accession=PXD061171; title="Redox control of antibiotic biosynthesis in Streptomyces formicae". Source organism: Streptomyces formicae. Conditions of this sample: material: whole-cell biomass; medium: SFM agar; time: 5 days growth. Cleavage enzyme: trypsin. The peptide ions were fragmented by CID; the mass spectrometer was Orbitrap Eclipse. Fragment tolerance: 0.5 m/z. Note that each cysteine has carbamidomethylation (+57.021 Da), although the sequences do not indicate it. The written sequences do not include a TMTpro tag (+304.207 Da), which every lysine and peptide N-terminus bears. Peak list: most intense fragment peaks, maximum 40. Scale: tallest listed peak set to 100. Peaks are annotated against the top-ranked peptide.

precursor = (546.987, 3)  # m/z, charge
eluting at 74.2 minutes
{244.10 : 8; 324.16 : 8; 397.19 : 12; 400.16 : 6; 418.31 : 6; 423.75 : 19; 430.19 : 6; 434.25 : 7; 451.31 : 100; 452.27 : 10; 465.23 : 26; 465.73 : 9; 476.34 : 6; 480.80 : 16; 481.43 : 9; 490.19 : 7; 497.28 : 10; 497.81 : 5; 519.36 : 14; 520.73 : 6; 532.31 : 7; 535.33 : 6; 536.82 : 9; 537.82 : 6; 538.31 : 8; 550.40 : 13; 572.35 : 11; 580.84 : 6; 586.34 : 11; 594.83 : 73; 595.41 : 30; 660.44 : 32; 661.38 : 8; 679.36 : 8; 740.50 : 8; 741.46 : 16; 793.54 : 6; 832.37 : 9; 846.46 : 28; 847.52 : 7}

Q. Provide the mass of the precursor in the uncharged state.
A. Multiplying (m/z − 1.00728) by 3 gives a neutral mass of 1637.939 Da.

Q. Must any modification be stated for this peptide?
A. Nope.

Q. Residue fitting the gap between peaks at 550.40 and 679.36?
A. The gap amounts to 128.96; the matching residue is glutamate (E) at residue mass 129.04.

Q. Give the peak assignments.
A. y_1+ at 451.31 | y_2+ at 550.40 | y_3+ at 679.36 | y_4+ at 793.54 | y_4++ at 397.19 | y_5++ at 490.19 | b_4+ at 660.44 | b_5+ at 846.46 | b_5++ at 423.75 | b_6++ at 480.80 | b_8++ at 594.83 | y_1-NH3+ at 434.25 | y_2-H2O+ at 532.31 | a_3+ at 519.36 | y_1+ isotope at 452.27 | b_4+ isotope at 661.38 | b_5+ isotope at 847.52

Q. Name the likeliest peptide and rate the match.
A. GANLWNEVK
Chance of being right: 99%
Alternative assignments: nothing close

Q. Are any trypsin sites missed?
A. It has none.